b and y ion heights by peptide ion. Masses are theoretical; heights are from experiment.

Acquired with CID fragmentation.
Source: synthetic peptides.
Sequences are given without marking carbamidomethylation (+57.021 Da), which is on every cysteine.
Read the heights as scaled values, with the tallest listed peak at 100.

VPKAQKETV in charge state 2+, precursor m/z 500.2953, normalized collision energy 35
197.128=4 "b2"
219.134=5 "y2"
238.639=1 "y4++"
302.669=1 "y5++"
325.223=4 "b3"
326.711=1 "b6++"
338.187=1 "y6++"
348.177=1 "y3"
391.232=2 "b7++"
396.261=3 "b4"
402.235=45 "y7++"
441.756=31 "b8++"
450.761=100 "y8++"
476.271=4 "y4"
524.319=3 "b5"
604.330=4 "y5"
652.414=4 "b6"
675.367=14 "y6"
781.457=5 "b7"
803.462=11 "y7"
882.504=1 "b8"
900.515=3 "y8"

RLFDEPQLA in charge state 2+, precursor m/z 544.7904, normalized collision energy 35
203.139=4 "y2"
270.192=1 "b2"
331.169=1 "b5++"
331.198=1 "y3"
379.695=1 "b6++"
417.261=1 "b3"
428.250=9 "y4"
443.725=9 "b7++"
500.267=100 "b8++"
532.288=1 "b4"
557.293=1 "y5"
661.330=11 "b5"
672.320=1 "y6"
758.383=1 "b6"
819.388=1 "y7"
886.442=18 "b7"
999.526=1 "b8"

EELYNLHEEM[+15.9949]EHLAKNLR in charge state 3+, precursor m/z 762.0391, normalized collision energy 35
259.092=9 "b2"
288.203=2 "y2"
301.193=3 "y5++"
357.735=7 "y6++"
372.177=6 "b3"
402.246=10 "y3"
426.264=32 "y7++"
450.217=1 "b7++"
514.738=1 "b8++"
530.341=19 "y4"
535.240=3 "b4"
564.303=18 "y9++"
579.259=2 "b9++"
601.378=67 "y5"
649.283=5 "b5"
652.777=10 "b10++"
693.346=57 "y11++"
714.462=38 "y6"
717.298=8 "b11++"
761.875=3 "y12++"
762.367=3 "b6"
785.828=9 "b12++"
818.417=59 "y13++"
851.521=11 "y7"
875.439=100 "y14++"
877.888=12 "b14++"
899.426=6 "b7"
941.936=7 "b15++"
956.970=92 "y15++"
980.564=9 "y8"
1028.468=5 "b8"
1078.034=1 "y17++"
1127.599=2 "y9"
1157.511=3 "b9"
1256.642=4 "y10"
1304.546=2 "b10"
1433.589=5 "b11"
1570.648=1 "b12"

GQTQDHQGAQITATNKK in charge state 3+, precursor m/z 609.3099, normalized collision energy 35
186.087=3 "b2"
195.129=1 "y3++"
275.208=1 "y2"
281.171=1 "y5++"
287.135=2 "b3"
331.695=3 "y6++"
334.143=1 "b6++"
388.237=5 "y7++"
389.251=3 "y3"
398.173=1 "b7++"
415.194=1 "b4"
426.683=1 "b8++"
452.267=4 "y8++"
462.202=5 "b9++"
487.785=2 "y9++"
490.298=9 "y4"
516.296=5 "y10++"
526.231=11 "b10++"
530.221=3 "b5"
561.336=20 "y5"
580.325=3 "y11++"
633.297=4 "b12++"
648.855=11 "y12++"
662.383=51 "y6"
667.279=2 "b6"
668.816=2 "b13++"
706.368=18 "y13++"
719.339=1 "b14++"
770.397=37 "y14++"
775.467=21 "y7"
776.361=9 "b15++"
795.338=3 "b7"
820.921=100 "y15++"
840.408=3 "b16++"
852.359=1 "b8"
903.526=5 "y8"
923.397=6 "b9"
974.563=1 "y9"
1031.584=2 "y10"
1051.455=6 "b10"
1159.643=1 "y11"
1164.539=2 "b11"
1265.587=1 "b12"
1296.702=1 "y12"
1336.624=1 "b13"
1411.729=1 "y13"
1437.672=1 "b14"
1551.715=1 "b15"